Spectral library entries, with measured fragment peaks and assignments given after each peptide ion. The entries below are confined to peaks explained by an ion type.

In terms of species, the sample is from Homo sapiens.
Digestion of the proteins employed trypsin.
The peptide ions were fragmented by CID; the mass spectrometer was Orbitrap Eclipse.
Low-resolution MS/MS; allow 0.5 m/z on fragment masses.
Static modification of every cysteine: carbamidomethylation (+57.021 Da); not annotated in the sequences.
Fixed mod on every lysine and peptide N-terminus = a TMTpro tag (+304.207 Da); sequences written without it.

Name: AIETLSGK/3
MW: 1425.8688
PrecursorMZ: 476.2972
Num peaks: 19
298.2 8 y3++
345.8 8 y4-H2O++
360.2 5 b4++
396.3 11 y5-H2O++
405.3 10 y5++
407.8 60 b5-H2O++
416.8 62 b5++
451.3 57 y1
452.3 19 y1 iso1
460.4 100 b6++
489.1 13 b7++
508.4 58 y2
509.3 8 y2 iso1
595.4 53 y3
596.5 14 y3 iso1
618.4 9 b3
701.4 6 b4-H2O
719.4 15 b4
832.5 6 b5
Confidence: 0.99

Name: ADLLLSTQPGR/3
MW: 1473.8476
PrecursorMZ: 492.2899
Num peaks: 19
323.2 11 y6++
329.2 100 y3
379.7 28 y7++
415.9 96 b5++
450.3 16 b6-H2O++
457.2 35 y4
458.4 8 y4 iso1
459.3 49 b6++
500.8 45 b7-H2O++
558.3 26 y5
564.9 37 b8-H2O++
574.0 75 b8++
604.5 27 b3
645.4 55 y6
646.4 9 y6 iso1
717.5 66 b4
718.6 16 b4 iso1
758.4 11 y7
830.6 16 b5
Confidence: 0.99